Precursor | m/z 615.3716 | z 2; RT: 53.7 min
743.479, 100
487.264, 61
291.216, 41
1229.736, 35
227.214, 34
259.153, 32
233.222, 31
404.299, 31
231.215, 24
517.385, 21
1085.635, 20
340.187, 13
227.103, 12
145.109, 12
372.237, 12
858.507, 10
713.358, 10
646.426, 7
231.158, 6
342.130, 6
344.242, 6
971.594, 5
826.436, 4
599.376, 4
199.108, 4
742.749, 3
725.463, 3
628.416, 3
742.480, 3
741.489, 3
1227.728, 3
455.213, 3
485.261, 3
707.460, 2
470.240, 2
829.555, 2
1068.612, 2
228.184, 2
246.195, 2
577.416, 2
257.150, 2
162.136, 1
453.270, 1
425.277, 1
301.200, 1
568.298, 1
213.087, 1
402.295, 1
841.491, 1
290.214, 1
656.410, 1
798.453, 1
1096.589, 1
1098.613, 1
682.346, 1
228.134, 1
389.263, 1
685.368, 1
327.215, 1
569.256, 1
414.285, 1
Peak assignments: 291.216 y1 | 404.299 y2 | 517.385 y3 | 646.426 y4 | 743.479 y5 | 858.507 y6 | 971.594 y7 | 259.153 b1 | 372.237 b2 | 487.264 b3 | 713.358 b5 | 628.416 y4-H2O | 725.463 y5-H2O | 470.240 b3-NH3 | 231.158 a1 | 344.242 a2 | 685.368 a5 | 1229.736 prec | 199.108 PE-CO internal | 213.087 DP internal | 227.103 PE internal | 340.187 PEL internal | 342.130 DPE internal | 453.270 PELL internal | 455.213 IDPE internal | 145.109 intact tag
Sequence: [iTRAQ4plex]-NIDPELLK[iTRAQ4plex] (prob. 0.99)
Elemental formula: C50[13C]6H96N12[15N]2O16; Explained intensity: 72%; Backbone bonds with an ion: 7 of 7; Stretches of unproven order: none

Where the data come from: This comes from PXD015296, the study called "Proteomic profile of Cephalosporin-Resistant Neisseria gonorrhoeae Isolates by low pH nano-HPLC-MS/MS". This one is from Neisseria gonorrhoeae. Experimental condition: material: cells; medium: GC agar; time: 20 h growth; extract: whole-cell lysate, tryptic peptides; itraq channels: reference strain ATCC 49226 (114) and three cephalosporin-resistant clinical isolates (115, 116, 117). The proteins were cleaved with trypsin. MS used: Q Exactive.